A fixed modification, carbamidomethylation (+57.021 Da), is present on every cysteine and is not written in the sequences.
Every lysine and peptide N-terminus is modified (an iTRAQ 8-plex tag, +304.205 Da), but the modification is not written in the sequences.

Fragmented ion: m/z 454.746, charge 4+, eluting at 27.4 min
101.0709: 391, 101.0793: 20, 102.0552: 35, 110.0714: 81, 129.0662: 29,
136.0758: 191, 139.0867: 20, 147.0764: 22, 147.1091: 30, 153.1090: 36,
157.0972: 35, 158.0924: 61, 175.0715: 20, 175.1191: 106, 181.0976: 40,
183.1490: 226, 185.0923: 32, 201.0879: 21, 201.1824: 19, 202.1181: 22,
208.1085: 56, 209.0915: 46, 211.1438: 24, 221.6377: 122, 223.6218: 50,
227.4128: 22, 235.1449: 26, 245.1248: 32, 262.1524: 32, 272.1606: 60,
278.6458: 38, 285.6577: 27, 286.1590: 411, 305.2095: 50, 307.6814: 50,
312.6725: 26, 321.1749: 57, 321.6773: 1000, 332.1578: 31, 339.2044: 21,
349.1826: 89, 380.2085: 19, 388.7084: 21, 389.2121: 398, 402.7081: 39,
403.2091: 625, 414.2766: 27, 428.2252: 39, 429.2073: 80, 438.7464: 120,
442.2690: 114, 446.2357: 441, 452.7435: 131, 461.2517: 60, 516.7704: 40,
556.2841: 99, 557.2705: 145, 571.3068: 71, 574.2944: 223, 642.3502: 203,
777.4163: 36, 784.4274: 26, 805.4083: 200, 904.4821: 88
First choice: HEAYVQPIQPSSR
Reliability: almost certain
Modified residues: only the fixed ones | Theoretical neutral mass: 1814.9582 Da | Explained intensity: 82% | Cleavages seen: 11 of 12 | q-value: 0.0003 | Measured neutral mass: 1814.955 Da | Residues whose order the peaks leave open: P7-I8
Peak identities:
* 101.07 = Q immonium
* 102.06 = E immonium
* 110.07 = H immonium
* 136.08 = Y immonium
* 147.08 = internal-SS-CO
* 157.10 = internal-PS-CO
* 158.09 = y1-NH3
* 175.07 = internal-SS
* 175.12 = y1
* 183.15 = internal-PI-CO
* 185.09 = internal-PS
* 201.09 = internal-EA
* 211.14 = internal-PI
* 221.64 = b1^2+
* 223.62 = y4^2+
* 245.12 = y2-NH3
* 262.15 = y2
* 278.65 = y5-H2O^2+
* 286.16 = b2^2+
* 305.21 = tag ion
* 312.67 = b3-H2O^2+
* 321.68 = b3^2+
* 332.16 = y3-NH3
* 349.18 = y3
* 403.21 = b4^2+
* 414.28 = a1
* 428.23 = y4-H2O
* 429.21 = y4-NH3
* 442.27 = b1
* 446.24 = y4
* 452.74 = b5^2+
* 516.77 = b6^2+
* 556.28 = y5-H2O
* 557.27 = y5-NH3
* 571.31 = b2
* 574.29 = y5
* 642.35 = b3
* 777.42 = a4
* 784.43 = y7
* 805.41 = b4
* 904.48 = b5

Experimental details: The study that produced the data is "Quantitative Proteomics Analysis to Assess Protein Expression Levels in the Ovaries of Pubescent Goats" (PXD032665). Taxon: Capra hircus. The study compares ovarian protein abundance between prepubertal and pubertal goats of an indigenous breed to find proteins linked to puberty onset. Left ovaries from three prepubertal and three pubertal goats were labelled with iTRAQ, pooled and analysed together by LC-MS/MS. The sample: strain: Anhui white goat; material: ovary; itraq mix: prepubertal and pubertal ovaries. Protein digestion was performed with trypsin. The instrument was Q Exactive HF.